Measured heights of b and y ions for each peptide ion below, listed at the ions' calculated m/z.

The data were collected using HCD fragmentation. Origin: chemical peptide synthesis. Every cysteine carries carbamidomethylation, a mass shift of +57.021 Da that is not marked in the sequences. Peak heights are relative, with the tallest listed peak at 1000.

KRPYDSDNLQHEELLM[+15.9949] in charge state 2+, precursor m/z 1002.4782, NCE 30
<pre>
166.053; 102 = y1+
279.137; 119 = y2+
285.203; 136 = b2+
392.221; 34 = y3+
521.264; 17 = y4+
609.299; 34 = b10++
660.346; 220 = b5+
677.829; 203 = b11++
742.350; 356 = b12++
787.365; 136 = y6+
806.871; 949 = b13++
862.405; 153 = b7+
863.413; 1000 = b14++
915.424; 17 = y7+
919.955; 796 = b15++
938.431; 102 = y15++
976.448; 51 = b8+
1089.532; 85 = b9+
1142.551; 34 = y9+
1217.591; 186 = b10+
1354.650; 51 = b11+
1483.692; 17 = b12+
</pre>

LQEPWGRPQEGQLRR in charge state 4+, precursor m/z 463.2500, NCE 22
<pre>
242.150; 190 = b2+
315.196; 20 = y5++
371.193; 70 = b3+
399.558; 20 = y10+++
461.585; 30 = y11+++
493.936; 700 = y12+++
536.950; 1000 = y13+++
579.636; 290 = y14+++
740.400; 20 = y12++
</pre>

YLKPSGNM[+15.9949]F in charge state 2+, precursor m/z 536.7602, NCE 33
<pre>
166.086; 430 = y1+
277.155; 570 = b2+
295.171; 20 = b5++
313.122; 370 = y2+
380.703; 230 = b7++
405.250; 100 = b3+
427.165; 40 = y3+
454.221; 170 = b8++
484.186; 30 = y4+
502.302; 20 = b4+
571.218; 70 = y5+
589.334; 50 = b5+
646.356; 110 = b6+
668.271; 760 = y6+
760.399; 810 = b7+
796.366; 1000 = y7+
907.434; 110 = b8+
909.450; 190 = y8+
</pre>

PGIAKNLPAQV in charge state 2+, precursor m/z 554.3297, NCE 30
<pre>
118.086; 120 = y1+
155.081; 680 = b2+
246.145; 510 = y2+
268.166; 450 = b3+
317.182; 100 = y3+
339.203; 320 = b4+
347.716; 70 = b7++
396.242; 180 = b8++
414.235; 970 = y4+
431.761; 290 = b9++
467.298; 210 = b5+
477.293; 10 = y9++
495.790; 880 = b10++
527.319; 90 = y5+
581.341; 80 = b6+
641.362; 20 = y6+
694.425; 1000 = b7+
769.457; 150 = y7+
791.477; 110 = b8+
840.494; 330 = y8+
862.515; 640 = b9+
953.578; 110 = y9+
990.573; 120 = b10+
1010.599; 260 = y10+
</pre>

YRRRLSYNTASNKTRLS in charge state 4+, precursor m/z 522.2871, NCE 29
<pre>
106.050; 91 = y1+
302.692; 182 = y5++
316.691; 45 = b4++
359.714; 182 = y6++
370.537; 91 = b8+++
375.235; 91 = y3+
403.230; 318 = y7++
404.220; 591 = b9+++
427.899; 545 = b10+++
438.749; 91 = y8++
456.909; 364 = b11+++
476.283; 1000 = y4+
489.272; 136 = y9++
494.924; 182 = b12+++
537.622; 591 = b13+++
555.302; 182 = b8++
589.659; 91 = y15+++
604.378; 318 = y5+
605.826; 91 = b9++
623.338; 91 = b15+++
641.344; 545 = b10++
684.860; 136 = b11++
718.421; 273 = y6+
727.884; 91 = y13++
741.882; 409 = b12++
805.453; 500 = y7+
</pre>

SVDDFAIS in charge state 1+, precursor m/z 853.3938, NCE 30
<pre>
187.108; 949 = b2+
219.134; 133 = y2+
302.135; 418 = b3+
417.162; 1000 = b4+
564.230; 316 = b5+
635.267; 775 = b6+
</pre>